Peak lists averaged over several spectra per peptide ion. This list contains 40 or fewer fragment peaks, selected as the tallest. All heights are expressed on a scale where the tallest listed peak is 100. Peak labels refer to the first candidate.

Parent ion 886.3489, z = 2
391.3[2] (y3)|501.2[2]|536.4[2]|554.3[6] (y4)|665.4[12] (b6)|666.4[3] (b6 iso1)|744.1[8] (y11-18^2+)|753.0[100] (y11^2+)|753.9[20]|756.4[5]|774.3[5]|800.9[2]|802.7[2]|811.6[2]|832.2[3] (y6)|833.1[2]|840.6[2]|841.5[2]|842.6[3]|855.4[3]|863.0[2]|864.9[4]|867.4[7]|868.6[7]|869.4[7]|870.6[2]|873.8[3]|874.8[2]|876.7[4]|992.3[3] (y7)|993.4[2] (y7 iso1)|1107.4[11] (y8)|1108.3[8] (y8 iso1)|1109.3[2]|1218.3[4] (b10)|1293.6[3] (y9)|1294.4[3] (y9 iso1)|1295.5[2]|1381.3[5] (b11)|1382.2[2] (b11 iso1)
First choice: Q[-17.0265]GVPNWDC[+57.0215]DYYDEK
Reliability: almost certain
Chemical formula: C78H102N18O28S; Bond coverage: 7 of 13

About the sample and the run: The specimen is from Rattus norvegicus. Frag. method: CID. Low-resolution MS/MS; allow 0.5 m/z on fragment masses.